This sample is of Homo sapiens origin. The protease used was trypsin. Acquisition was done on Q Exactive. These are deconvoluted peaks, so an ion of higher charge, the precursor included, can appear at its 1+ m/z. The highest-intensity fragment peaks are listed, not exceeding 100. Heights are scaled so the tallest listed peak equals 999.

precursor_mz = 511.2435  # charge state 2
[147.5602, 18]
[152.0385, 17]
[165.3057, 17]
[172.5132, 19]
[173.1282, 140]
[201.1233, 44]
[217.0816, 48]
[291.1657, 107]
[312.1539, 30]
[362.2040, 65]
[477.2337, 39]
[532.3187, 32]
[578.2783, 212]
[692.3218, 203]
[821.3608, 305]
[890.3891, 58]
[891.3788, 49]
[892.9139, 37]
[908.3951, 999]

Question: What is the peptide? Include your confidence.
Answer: ISENTDASGK, probability 0.99

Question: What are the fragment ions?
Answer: 291.1657 is y3 | 362.2040 is y4 | 477.2337 is y5 | 578.2783 is y6 | 692.3218 is y7 | 821.3608 is y8 | 908.3951 is y9 | 201.1233 is b2 | 890.3891 is y9-H2O | 312.1539 is b3-H2O | 173.1282 is a2 | 217.0816 is internal-SE

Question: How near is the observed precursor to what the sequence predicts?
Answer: The m/z calculates to 511.2435, so the error is +0.1 ppm.

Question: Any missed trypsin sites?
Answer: No missed sites.

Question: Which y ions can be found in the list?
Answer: y3, y4, y5, y6, y7, y8 and y9.